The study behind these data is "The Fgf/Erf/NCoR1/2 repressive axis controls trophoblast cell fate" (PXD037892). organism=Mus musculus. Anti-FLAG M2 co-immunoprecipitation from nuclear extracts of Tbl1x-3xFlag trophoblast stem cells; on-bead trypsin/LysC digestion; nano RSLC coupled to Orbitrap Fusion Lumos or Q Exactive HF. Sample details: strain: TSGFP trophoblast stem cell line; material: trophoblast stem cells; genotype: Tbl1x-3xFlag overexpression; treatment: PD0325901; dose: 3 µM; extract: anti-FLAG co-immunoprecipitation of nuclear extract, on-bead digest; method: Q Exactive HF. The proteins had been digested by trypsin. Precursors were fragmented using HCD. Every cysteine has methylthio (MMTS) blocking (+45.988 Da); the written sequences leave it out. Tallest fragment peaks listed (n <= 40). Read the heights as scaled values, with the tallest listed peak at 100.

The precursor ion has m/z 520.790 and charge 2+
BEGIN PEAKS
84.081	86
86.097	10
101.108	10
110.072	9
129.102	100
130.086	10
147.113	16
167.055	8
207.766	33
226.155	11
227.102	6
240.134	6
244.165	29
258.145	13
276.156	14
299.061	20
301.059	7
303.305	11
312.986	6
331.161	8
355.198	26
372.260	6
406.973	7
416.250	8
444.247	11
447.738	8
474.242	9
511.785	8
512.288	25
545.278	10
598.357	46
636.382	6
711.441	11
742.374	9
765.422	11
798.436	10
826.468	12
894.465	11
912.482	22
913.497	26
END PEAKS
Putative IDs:
1. KGISHLEEK, probability 99%
Chemical formula: C45H77N13O15 | Calculated mass: 1039.5662 Da | Intensity explained: 49% | Backbone bonds with an ion: 5 of 8 | Protein's organism: Mus musculus | Precursor neutral mass: 1039.565 Da | Order taken from the database: G2-I3, S4-L6
Fragment matches: 84.081 (Imm-K-NH3), 86.097 (Imm-L/I), 101.108 (a1), 110.072 (Imm-H), 129.102 (y1-H2O), 130.086 (y1-NH3), 147.113 (y1), 258.145 (y2-H2O), 276.156 (y2), 447.738 (b8^2+), 511.785 (p-H2O^2+), 636.382 (b6), 742.374 (y6), 765.422 (b7), 894.465 (b8), 912.482 (y8)
Likely also present: KSDIPEKPK [z=2] - 244.165 (y2), 331.161 (b3), 372.260 (y3), 444.247 (b4), 598.357 (y5), 711.441 (y6), 798.436 (b7), 826.468 (y7), 913.497 (y8)